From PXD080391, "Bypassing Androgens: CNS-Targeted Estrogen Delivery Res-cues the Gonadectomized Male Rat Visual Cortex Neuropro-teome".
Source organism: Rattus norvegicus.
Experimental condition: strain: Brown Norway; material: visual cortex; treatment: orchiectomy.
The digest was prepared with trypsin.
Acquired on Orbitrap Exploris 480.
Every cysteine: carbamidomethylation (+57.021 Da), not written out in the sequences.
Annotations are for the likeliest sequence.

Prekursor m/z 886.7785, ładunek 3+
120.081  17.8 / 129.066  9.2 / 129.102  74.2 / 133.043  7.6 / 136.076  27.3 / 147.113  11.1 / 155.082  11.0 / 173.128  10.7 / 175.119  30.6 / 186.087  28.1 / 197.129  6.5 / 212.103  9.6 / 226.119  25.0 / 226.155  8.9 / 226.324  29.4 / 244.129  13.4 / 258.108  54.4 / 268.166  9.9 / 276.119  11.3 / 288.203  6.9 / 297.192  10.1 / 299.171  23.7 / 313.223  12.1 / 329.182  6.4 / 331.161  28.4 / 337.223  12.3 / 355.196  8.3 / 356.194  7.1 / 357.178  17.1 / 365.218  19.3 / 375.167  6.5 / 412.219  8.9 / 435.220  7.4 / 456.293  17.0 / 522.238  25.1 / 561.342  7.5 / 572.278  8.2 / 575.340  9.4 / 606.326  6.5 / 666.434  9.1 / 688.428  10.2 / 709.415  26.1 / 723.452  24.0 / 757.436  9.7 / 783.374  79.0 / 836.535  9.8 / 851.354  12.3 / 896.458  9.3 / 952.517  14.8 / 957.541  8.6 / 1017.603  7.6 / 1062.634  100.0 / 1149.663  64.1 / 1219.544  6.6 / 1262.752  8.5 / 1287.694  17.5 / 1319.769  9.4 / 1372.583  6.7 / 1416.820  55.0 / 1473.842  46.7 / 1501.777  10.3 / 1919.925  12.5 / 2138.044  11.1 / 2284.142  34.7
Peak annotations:
y1 +K: 147.113
y4 +SNS: 435.220
y5 +H: 572.278
y7 +PN: 783.374
y8 +I: 896.458
y10 +CY: 1219.544
y16: 1919.925
y20: 2284.142
b3 +SST: 276.119
y1-H2O: 129.102
y3-NH3: 331.161
b3-H2O: 258.108
b4-H2O: 357.178
internal-PGL: 268.166
internal-PPGL: 365.218
internal-PPGLPV: 561.342
imm. C(cam): 133.043
imm. Y: 136.076
Possible sequences:
1) SSTVPPGLPVYLDLCYIPNHSNSK 90%
Mods: only the fixed ones; Calculated monoisotopic mass: 2657.3159 Da; Mass error: -0.9 ppm; Intensity explained: 34%; Protein match: Microtubule-associated protein 1B (Map1b, P15205); Organism: Rattus norvegicus; Order not fixed by the main ion series: S1-T3, P5-L8, P9-L14, C15-Y16, P18-N19, S21-S23
Probably co-isolated: NALGPGLSPELGPLPALR [z=2] - y1 175.119, b2 186.087, y2 288.203, b3 299.171, b4 356.194, y4 456.293, y6 666.434, y7 723.452, y8 836.535, y10 1062.634, y11 1149.663, y12 1262.752, y13 1319.769, y14 1416.820, y15 1473.842